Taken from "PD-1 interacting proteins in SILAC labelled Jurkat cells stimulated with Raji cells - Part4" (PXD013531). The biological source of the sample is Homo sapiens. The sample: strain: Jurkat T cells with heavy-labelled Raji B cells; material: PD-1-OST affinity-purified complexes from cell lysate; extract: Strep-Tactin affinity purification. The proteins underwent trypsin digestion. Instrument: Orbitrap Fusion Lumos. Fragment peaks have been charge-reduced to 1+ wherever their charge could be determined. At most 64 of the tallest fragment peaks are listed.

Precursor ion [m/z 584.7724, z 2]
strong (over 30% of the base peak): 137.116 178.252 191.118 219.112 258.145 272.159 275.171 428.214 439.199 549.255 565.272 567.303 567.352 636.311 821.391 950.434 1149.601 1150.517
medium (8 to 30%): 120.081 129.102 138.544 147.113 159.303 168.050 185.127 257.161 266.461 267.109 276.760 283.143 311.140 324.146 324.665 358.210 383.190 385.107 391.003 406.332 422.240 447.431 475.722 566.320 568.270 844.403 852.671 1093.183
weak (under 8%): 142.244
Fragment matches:
mz,ion
185.13,y1
428.21,y4
565.27,y5
283.14,y5++
636.31,y6
821.39,y8
950.43,y9
475.72,y9++
549.26,y10++
219.11,b2
191.12,a2
120.08,imm(F)
Top candidate: AFEGQAHGADR(+10) (99%)
Modified residues: a heavy SILAC label on R11
Elemental formula: C42[13C]6H71N13[15N]4O17
Error: +0.5 ppm
Bonds covered: 7 of 10
Order not fixed by the main ion series: G4-Q5, G8-D10